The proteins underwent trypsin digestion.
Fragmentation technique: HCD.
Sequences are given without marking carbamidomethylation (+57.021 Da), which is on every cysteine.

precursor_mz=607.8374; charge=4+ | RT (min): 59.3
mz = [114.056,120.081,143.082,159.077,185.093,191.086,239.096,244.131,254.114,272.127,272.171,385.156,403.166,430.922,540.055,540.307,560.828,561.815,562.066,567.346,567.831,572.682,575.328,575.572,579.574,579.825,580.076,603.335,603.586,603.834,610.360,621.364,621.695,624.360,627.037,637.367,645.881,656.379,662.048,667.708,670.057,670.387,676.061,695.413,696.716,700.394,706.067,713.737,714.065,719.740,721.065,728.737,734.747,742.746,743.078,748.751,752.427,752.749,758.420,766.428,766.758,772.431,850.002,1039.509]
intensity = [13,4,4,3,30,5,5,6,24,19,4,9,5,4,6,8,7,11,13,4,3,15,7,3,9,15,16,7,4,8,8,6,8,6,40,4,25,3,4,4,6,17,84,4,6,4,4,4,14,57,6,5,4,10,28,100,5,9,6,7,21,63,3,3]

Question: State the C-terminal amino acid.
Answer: Arginine, symbol R.

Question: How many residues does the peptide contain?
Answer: 21 residues.

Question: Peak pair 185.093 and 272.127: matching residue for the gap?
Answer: For a gap of 87.034, the match is serine (S), with residue mass 87.032.

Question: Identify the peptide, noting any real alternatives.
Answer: [Acetyl]-AASMFYGRLVAVATLRNHRPR
Chance of being right: 99%

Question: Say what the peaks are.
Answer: 272.171 = y(2), 560.828 = y(9)^2, 610.360 = y(10)^2, 645.881 = y(11)^2, 430.922 = y(11)^3, 695.413 = y(12)^2, 572.682 = y(15)^3, 627.037 = y(16)^3, 676.061 = y(17)^3, 719.740 = y(18)^3, 540.055 = y(18)^4, 748.751 = y(19)^3, 561.815 = y(19)^4, 772.431 = y(20)^3, 579.574 = y(20)^4, 114.056 = b(1), 185.093 = b(2), 272.127 = b(3), 403.166 = b(4), 1039.509 = b(9), 637.367 = y(11)-NH3^2, 850.002 = y(15)-NH3^2, 254.114 = b(3)-H2O, 385.156 = b(4)-H2O, 244.131 = a(3), 603.335 = p-H2O^4, 603.586 = p-NH3^4, 159.077 = int(AS), 120.081 = immonium F, 540.307 = y(18)^4 iso1, 562.066 = y(19)^4 iso1, 579.825 = y(20)^4 iso1, 580.076 = y(20)^4 iso2, 603.834 = p-NH3^4 iso1